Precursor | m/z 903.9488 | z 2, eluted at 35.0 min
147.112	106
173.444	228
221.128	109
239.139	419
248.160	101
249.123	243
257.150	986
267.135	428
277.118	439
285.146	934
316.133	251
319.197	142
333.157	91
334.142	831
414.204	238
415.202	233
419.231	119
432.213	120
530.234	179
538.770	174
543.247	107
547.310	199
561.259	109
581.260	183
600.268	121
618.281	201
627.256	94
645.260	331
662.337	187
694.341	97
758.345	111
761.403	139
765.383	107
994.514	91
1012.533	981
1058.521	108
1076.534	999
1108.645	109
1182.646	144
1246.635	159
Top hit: (+42.01)-EIFEGLPAM(+15.99)VDDIATK 0.60
Observed mass: 1805.883 Da
Peaks accounted for: [(147.11, "y1"), (248.16, "y2"), (249.12, "int FE-CO"), (257.15, "a2"), (267.14, "b2-H2O"), (277.12, "int FE"), (285.15, "b2"), (316.13, "int PAM(+15.99)"), (319.20, "y3"), (334.14, "int FEG"), (414.20, "b3-H2O"), (415.20, "int PAM(+15.99)V"), (432.21, "b3"), (538.77, "y10^2+"), (543.25, "b4-H2O"), (547.31, "y5"), (561.26, "b4"), (600.27, "b5-H2O"), (618.28, "b5"), (645.26, "int PAM(+15.99)VDD"), (662.34, "y6"), (761.40, "y7"), (1012.53, "y10-CH4SO"), (1058.52, "y10-H2O"), (1076.53, "y10"), (1182.65, "y12-CH4SO"), (1246.64, "y12")]

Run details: Sample source (organism): Fusobacterium nucleatum subsp. nucleatum ATCC 23726. The sample: strain: ATCC 23726. The digesting enzyme was trypsin. Acquired on Orbitrap Fusion with HCD.